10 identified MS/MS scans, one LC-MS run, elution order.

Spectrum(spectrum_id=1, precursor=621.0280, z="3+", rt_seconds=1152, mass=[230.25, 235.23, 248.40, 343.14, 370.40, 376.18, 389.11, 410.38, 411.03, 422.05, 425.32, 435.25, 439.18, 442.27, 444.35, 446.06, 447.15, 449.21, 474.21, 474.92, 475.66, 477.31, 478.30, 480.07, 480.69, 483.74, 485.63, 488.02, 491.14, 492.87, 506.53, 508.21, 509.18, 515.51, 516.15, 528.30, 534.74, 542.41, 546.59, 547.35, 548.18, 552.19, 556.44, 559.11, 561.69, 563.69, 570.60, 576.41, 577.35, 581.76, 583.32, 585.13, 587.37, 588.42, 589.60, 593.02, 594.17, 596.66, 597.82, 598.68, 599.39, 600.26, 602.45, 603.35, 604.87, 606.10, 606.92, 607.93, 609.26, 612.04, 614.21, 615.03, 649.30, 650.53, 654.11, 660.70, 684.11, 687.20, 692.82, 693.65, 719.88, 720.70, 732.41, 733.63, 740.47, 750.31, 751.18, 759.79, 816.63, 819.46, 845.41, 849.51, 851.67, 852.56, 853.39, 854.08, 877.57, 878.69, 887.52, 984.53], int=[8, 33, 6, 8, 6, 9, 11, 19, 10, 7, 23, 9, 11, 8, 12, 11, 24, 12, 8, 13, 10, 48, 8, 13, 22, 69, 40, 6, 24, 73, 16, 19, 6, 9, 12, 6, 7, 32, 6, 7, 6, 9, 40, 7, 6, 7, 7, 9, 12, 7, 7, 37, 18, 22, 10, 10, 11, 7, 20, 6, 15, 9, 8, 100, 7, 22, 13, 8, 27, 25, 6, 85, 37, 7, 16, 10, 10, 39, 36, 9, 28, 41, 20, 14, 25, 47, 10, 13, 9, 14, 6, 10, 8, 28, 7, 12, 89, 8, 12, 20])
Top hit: [TMT6plex]-IVQK[Acetyl]HPHTGDTK[TMT6plex] (0.99)
Error: -0.1 ppm
Matched intensity: 35%
Measured neutral mass: 1860.062 Da
Fragment matches: 343.14 b1 | 376.18 y1 | 442.27 b2 | 444.35 y6^2 | 477.31 y2 | 478.30 y2+i | 488.02 b6^2 | 492.87 y7^2 | 542.41 a3 | 547.35 b7-18^2 | 556.44 b7^2 | 615.03 parent-18^3 | 649.30 y4 | 692.82 b10^2 | 732.41 y5-18 | 740.47 b4 | 750.31 y5 | 751.18 y5+i | 849.51 a5 | 877.57 b5 | 878.69 b5+i | 887.52 y6 | 984.53 y7

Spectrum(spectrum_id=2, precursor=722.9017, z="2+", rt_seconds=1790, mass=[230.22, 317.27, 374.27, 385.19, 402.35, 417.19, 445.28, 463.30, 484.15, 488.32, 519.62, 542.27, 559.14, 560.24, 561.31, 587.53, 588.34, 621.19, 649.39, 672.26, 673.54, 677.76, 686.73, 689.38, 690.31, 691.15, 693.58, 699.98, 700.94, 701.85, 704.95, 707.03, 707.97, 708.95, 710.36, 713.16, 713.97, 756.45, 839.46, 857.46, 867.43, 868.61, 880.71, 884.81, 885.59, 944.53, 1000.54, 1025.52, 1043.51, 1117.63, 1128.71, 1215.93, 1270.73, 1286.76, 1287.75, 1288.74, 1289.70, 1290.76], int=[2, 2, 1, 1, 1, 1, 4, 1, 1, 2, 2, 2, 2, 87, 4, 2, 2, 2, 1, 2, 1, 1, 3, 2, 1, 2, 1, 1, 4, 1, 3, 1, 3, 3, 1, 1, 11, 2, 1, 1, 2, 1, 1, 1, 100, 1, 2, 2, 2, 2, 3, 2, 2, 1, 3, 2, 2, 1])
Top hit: [TMT6plex]-SGADPVTSVGK[Acetyl]R (0.99)
Error: +0.3 ppm
Matched intensity: 74%
Measured neutral mass: 1443.789 Da
Fragment matches: 445.28 b3 | 560.24 b4 | 561.31 b4+i | 689.38 y6 | 690.31 y6+i | 713.97 parent-18^2 | 756.45 b6 | 885.59 y8 | 1000.54 y9 | 1043.51 b9 | 1128.71 y11 | 1270.73 b11

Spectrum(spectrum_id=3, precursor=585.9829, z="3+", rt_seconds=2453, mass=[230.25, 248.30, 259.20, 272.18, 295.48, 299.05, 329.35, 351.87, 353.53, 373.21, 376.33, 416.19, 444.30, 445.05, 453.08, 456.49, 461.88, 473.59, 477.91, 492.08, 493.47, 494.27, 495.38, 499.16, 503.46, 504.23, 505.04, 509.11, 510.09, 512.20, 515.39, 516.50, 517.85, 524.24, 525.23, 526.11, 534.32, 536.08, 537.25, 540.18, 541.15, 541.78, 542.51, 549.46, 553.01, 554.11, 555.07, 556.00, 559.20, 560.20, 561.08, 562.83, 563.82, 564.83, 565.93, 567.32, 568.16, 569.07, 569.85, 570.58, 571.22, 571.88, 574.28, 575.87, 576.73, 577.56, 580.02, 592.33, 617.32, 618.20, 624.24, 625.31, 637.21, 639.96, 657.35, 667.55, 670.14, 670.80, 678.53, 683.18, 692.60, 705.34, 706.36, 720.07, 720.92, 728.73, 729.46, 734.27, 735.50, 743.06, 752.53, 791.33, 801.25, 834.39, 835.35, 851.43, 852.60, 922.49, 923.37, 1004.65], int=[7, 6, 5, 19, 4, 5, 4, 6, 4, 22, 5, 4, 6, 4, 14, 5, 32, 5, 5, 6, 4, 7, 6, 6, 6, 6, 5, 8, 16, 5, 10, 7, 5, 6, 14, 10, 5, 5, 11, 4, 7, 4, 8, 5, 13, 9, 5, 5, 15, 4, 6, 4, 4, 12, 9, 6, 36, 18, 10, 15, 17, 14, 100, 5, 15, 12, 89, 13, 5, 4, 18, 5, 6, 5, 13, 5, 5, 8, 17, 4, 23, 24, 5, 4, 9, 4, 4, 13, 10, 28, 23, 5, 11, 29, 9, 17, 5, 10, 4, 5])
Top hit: [TMT6plex]-TFNLEK[Acetyl]QNHTPR (0.99)
Error: +0.1 ppm
Matched intensity: 39%
Measured neutral mass: 1754.927 Da
Fragment matches: 272.18 y2 | 373.21 y3 | 461.88 y7^2 | 574.28 b3-18 | 580.02 parent-18^3 | 592.33 b3 | 624.24 y5 | 625.31 y5+i | 692.60 b9^2 | 705.34 b4 | 706.36 b4+i | 743.06 b10^2 | 834.39 b5 | 835.35 b5+i | 922.49 y7 | 923.37 y7+i

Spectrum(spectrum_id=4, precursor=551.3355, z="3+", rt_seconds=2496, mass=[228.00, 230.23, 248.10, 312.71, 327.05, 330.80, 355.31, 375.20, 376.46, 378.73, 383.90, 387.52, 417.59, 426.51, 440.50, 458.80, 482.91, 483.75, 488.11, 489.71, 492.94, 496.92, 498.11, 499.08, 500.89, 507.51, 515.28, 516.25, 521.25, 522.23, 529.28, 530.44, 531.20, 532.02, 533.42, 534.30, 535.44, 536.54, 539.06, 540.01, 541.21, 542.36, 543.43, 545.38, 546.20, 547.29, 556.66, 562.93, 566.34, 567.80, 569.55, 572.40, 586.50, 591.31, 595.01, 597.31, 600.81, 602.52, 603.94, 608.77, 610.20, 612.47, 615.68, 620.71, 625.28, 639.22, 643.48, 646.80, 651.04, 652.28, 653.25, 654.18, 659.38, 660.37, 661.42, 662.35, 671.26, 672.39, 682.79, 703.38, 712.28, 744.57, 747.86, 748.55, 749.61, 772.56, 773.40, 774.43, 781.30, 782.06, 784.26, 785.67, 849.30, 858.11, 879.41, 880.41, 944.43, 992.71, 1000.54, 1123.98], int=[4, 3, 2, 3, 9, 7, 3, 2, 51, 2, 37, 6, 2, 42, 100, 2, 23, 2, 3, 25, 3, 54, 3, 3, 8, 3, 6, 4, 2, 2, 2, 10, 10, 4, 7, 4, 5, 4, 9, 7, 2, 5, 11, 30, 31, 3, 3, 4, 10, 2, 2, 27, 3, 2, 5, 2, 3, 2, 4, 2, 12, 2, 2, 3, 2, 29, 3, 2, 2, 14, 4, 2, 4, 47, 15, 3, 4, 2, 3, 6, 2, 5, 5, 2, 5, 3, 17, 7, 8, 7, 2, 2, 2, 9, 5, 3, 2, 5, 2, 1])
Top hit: [TMT6plex]-EGVHGGLINK[Acetyl]K[TMT6plex] (0.99)
Error: +1.4 ppm
Matched intensity: 52%
Measured neutral mass: 1650.985 Da
Fragment matches: 327.05 b4^2 | 355.31 b5^2 | 376.46 y1 | 383.90 b6^2 | 426.51 b10^3 | 440.50 b7^2 | 496.92 b8^2 | 500.89 y7^2 | 515.28 b3 | 546.20 y2 | 547.29 y2+i | 652.28 b4 | 653.25 b4+i | 660.37 y3 | 661.42 y3+i | 773.40 y4 | 774.43 y4+i | 879.41 b7 | 880.41 b7+i | 1000.54 y7

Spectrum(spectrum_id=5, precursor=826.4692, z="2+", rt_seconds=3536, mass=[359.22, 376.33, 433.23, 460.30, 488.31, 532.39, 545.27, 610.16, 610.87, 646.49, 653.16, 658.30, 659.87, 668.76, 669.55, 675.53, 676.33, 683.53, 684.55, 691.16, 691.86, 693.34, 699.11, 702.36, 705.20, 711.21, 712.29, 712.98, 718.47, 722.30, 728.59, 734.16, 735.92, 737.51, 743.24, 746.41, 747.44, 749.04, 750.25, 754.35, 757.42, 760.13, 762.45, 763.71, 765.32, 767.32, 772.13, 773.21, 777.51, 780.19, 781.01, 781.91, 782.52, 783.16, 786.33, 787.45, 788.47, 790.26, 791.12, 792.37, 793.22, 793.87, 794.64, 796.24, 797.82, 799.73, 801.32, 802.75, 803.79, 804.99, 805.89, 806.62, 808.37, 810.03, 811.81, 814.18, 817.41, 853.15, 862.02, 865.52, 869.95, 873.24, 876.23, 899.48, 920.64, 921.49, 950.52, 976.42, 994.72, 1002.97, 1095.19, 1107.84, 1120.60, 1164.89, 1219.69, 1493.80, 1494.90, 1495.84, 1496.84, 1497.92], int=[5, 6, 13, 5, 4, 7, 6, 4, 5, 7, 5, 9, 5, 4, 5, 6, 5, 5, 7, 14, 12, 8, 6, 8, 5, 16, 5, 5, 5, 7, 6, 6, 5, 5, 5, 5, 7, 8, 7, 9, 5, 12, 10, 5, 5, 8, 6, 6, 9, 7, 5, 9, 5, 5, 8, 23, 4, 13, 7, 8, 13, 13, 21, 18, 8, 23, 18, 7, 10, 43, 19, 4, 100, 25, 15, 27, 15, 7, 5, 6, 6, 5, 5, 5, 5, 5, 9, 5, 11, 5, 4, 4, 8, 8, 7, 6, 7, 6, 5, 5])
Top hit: [TMT6plex]-EEGIEYK[Acetyl]VGK[TMT6plex] (0.90)
Error: +0.3 ppm
Matched intensity: 16%
Measured neutral mass: 1650.924 Da
Fragment matches: 376.33 y1 | 433.23 y2 | 460.30 a2 | 488.31 b2 | 532.39 y3 | 545.27 b3 | 658.30 b4 | 684.55 y4-18 | 702.36 y4 | 787.45 b5 | 788.47 b5+i | 817.41 parent-18^2 | 865.52 y5 | 950.52 b6 | 994.72 y6 | 1107.84 y7 | 1120.60 b7 | 1219.69 b8

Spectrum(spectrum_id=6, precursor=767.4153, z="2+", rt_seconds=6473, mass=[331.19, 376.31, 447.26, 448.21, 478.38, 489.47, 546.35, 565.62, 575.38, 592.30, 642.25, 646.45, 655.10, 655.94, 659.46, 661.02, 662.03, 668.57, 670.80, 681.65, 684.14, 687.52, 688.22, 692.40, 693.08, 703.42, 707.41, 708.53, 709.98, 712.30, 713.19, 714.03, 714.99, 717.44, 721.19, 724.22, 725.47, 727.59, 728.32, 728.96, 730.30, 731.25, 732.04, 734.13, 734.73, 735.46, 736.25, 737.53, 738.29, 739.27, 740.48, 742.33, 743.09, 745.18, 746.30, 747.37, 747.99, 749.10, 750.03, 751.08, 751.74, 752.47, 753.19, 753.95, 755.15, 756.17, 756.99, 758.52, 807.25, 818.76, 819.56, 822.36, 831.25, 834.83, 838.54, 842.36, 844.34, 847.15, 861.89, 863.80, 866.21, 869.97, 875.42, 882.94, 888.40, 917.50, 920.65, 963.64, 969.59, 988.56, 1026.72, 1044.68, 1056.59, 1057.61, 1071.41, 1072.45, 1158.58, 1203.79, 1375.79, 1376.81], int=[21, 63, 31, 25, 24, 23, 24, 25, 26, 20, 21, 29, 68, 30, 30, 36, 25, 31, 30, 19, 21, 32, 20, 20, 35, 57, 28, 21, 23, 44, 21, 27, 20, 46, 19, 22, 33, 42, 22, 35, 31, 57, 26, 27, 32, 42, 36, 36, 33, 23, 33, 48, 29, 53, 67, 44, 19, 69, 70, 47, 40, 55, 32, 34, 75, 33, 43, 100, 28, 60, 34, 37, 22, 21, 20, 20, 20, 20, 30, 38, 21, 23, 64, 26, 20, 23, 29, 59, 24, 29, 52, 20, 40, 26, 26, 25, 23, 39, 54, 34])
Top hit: [TMT6plex]-TFSFYLSNIGR (0.90)
Error: -1.9 ppm
Matched intensity: 14%
Measured neutral mass: 1532.816 Da
Fragment matches: 331.19 b1 | 478.38 b2 | 546.35 y5 | 659.46 y6 | 712.30 b4 | 713.19 b4+i | 758.52 parent-18^2 | 822.36 y7 | 875.42 b5 | 969.59 y8 | 988.56 b6 | 1056.59 y9 | 1203.79 y10

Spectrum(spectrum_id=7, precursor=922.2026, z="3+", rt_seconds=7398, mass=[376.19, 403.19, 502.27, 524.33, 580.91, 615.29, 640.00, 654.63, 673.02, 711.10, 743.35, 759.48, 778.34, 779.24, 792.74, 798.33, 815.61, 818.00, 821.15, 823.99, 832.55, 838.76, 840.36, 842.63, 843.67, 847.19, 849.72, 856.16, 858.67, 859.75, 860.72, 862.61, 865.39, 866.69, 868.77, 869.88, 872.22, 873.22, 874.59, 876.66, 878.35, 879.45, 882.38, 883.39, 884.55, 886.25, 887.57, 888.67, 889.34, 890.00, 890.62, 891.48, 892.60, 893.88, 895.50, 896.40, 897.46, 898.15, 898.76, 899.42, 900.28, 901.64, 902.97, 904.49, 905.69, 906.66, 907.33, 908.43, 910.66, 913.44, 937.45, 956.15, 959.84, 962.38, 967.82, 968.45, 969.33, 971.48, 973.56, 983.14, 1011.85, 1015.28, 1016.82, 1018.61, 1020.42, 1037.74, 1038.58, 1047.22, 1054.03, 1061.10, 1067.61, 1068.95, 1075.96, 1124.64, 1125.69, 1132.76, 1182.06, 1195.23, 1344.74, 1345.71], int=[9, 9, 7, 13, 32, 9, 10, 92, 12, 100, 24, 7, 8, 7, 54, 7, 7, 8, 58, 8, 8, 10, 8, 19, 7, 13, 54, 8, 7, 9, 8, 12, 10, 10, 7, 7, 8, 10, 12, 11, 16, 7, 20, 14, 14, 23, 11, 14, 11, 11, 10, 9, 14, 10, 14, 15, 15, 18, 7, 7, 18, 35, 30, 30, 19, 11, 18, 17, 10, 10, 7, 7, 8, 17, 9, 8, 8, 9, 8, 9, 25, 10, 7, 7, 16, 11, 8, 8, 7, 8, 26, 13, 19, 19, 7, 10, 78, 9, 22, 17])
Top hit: [TMT6plex]-K[TMT6plex]YPTVLFIYGGPQVQLVNNR (0.99)
Error: +0.7 ppm
Matched intensity: 47%
Measured neutral mass: 2763.586 Da
Fragment matches: 403.19 y3 | 502.27 y4 | 524.33 b5^2 | 580.91 b6^2 | 615.29 y5 | 654.63 b7^2 | 673.02 y12^2 | 711.10 b8^2 | 743.35 y6 | 792.74 b9^2 | 821.15 b10^2 | 842.63 y7 | 843.67 y7+i | 849.72 b11^2 | 859.75 y15^2 | 898.15 b12^2 | 959.84 y17^2 | 962.38 b13^2 | 1011.85 b14^2 | 1067.61 y9 | 1075.96 b15^2 | 1124.64 y10 | 1125.69 y10+i | 1182.06 b17^2 | 1344.74 y12 | 1345.71 y12+i

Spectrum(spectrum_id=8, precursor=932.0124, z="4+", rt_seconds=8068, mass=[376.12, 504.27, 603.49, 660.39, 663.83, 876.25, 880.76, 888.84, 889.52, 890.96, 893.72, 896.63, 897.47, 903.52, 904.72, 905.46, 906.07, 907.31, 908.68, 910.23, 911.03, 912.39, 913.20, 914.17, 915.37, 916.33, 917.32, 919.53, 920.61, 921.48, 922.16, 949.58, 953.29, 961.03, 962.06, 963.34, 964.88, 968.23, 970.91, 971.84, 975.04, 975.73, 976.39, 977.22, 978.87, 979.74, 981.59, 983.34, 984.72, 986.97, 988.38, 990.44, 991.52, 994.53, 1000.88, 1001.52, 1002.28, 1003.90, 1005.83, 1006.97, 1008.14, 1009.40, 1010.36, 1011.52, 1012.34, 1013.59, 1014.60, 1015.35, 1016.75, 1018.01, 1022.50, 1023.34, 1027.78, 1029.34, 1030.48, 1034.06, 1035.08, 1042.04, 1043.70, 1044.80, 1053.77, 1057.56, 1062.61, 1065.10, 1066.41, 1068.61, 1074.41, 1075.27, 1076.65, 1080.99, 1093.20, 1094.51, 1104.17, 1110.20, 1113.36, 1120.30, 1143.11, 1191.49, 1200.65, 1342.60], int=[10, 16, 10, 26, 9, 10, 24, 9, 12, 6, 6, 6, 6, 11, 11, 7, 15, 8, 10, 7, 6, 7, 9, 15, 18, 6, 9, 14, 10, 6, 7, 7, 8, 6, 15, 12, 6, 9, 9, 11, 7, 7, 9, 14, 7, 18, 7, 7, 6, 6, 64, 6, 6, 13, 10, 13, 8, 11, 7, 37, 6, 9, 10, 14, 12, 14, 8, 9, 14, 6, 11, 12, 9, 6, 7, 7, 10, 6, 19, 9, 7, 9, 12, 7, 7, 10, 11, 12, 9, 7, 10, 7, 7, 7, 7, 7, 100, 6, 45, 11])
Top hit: [TMT6plex]-QIAAK[Acetyl]IDSIPHLNNSTPLVDPSVYGYGVQK[TMT6plex] (0.99)
Error: -1.0 ppm
Matched intensity: 30%
Measured neutral mass: 3724.020 Da
Fragment matches: 376.12 y1 | 504.27 y2 | 603.49 y3 | 660.39 y4 | 876.25 y14^2 | 896.63 b6 | 988.38 b16^2 | 994.53 b7-17 | 1011.52 b7 | 1043.70 y7 | 1044.80 y7+i | 1093.20 b18^2 | 1143.11 b19^2 | 1200.65 b20^2

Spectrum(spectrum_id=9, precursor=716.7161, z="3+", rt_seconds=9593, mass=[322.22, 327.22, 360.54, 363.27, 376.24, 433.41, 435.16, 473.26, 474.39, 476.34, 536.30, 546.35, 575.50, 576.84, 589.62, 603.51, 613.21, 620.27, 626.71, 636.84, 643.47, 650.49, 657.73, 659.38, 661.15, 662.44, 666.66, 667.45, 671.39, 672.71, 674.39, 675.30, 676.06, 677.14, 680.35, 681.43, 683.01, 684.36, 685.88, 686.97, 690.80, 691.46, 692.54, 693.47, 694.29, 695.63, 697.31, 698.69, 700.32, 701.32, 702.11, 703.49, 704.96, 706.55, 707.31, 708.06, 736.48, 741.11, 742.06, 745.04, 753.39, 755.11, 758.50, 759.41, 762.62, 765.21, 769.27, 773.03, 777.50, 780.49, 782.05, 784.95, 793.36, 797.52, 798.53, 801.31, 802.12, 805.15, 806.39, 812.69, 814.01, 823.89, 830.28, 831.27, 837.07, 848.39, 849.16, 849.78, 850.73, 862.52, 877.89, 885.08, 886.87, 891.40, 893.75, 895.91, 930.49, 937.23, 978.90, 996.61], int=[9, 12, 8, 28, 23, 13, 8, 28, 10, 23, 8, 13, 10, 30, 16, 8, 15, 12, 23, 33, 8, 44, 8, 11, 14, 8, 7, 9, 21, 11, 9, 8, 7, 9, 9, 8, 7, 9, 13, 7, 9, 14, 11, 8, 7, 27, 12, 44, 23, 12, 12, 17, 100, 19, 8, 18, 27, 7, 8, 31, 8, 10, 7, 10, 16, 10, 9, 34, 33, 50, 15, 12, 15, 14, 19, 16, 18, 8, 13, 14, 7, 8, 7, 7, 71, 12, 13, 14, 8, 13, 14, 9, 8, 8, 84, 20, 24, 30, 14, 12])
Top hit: [TMT6plex]-FNEPGSQYFIFLLSTR (0.90)
Error: +0.5 ppm
Matched intensity: 25%
Measured neutral mass: 2147.126 Da
Fragment matches: 363.27 y3 | 476.34 y4 | 576.84 b8^2 | 620.27 b3 | 650.49 b9^2 | 736.48 y6 | 765.21 y13^2 | 780.49 b11^2 | 837.07 b12^2 | 893.75 b13^2 | 937.23 b14^2 | 996.61 y8

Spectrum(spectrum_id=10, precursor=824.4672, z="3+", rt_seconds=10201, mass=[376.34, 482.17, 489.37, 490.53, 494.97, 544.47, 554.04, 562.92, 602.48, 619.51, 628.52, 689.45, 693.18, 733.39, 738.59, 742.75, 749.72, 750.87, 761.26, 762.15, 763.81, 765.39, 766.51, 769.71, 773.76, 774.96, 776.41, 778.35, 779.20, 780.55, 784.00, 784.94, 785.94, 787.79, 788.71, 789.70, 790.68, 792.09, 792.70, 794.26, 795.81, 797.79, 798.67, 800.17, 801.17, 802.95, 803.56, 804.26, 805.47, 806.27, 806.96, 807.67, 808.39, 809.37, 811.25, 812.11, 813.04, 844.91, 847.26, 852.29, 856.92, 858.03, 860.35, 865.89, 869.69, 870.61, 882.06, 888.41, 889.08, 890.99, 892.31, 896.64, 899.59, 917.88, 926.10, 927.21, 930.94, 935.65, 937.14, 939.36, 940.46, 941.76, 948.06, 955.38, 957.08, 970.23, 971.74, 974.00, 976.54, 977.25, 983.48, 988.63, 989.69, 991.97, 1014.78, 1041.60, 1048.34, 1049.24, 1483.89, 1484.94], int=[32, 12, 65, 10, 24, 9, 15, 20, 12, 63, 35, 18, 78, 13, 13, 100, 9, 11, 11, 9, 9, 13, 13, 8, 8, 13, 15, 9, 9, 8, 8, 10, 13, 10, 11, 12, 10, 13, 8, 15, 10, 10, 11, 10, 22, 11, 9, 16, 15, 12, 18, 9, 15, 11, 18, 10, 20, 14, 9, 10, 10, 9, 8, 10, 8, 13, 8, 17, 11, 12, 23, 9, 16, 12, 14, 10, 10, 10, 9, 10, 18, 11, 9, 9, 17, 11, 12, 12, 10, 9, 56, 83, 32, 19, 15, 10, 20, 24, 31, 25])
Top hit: [TMT6plex]-TWFYITTIEVPDSSILK[TMT6plex] (0.99)
Error: +1.3 ppm
Matched intensity: 40%
Measured neutral mass: 2470.380 Da
Fragment matches: 376.34 y1 | 489.37 y2 | 490.53 y2+i | 494.97 y7^2 | 544.47 y8^2 | 602.48 y3 | 619.51 b8-18^2 | 628.52 b8^2 | 689.45 y4 | 693.18 b9^2 | 742.75 b10^2 | 766.51 y12^2 | 935.65 b14^2 | 940.46 b5 | 988.63 y7 | 989.69 y7+i | 991.97 b15^2 | 1041.60 b6 | 1483.89 b10 | 1484.94 b10+i

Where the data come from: Sampled organism(s): Homo sapiens. The peptides come from proteins digested with trypsin. Mass spectrometer Orbitrap Fusion, fragmentation CID. Fragment m/z values are accurate only to about 0.5.